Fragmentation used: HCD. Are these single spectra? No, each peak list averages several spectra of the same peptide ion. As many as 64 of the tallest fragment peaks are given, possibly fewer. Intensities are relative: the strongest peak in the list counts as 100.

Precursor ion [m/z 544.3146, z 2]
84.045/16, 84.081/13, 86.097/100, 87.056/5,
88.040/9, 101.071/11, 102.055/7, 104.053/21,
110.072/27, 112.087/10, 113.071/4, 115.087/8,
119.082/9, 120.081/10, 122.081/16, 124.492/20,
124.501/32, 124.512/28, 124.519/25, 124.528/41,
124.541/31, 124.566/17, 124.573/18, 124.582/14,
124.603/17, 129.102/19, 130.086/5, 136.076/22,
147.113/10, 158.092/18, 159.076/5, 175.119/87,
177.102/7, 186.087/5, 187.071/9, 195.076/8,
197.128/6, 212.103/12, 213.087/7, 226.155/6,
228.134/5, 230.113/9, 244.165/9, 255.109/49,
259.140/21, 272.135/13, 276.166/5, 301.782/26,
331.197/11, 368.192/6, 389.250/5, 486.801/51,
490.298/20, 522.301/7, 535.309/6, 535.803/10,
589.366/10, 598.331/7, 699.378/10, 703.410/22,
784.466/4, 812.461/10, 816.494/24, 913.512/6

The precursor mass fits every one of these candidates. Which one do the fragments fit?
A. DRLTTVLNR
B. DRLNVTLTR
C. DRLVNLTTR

Best fit: B
Totals of matched b and y ions: 6 for A, 13 for B and 10 for C.

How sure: 0.99
Assignments: 86.097 imm L/I; 175.119 y1; 486.801 y8(2+); 255.109 b2-17; 816.494 y7; 703.410 y6; 259.140 y2-17; 490.298 y4; 158.092 y1-17; 272.135 b2; 699.378 b6; 112.087 imm R-17; 812.461 b7; 589.366 y5; 535.803 prec-17(2+); 88.040 a1; 598.331 b5; 913.512 b8; 368.192 b3-17; 535.309 prec-18(2+); 228.134 internal LN; 276.166 y2; 389.250 y3; 87.056 imm N; 784.466 a7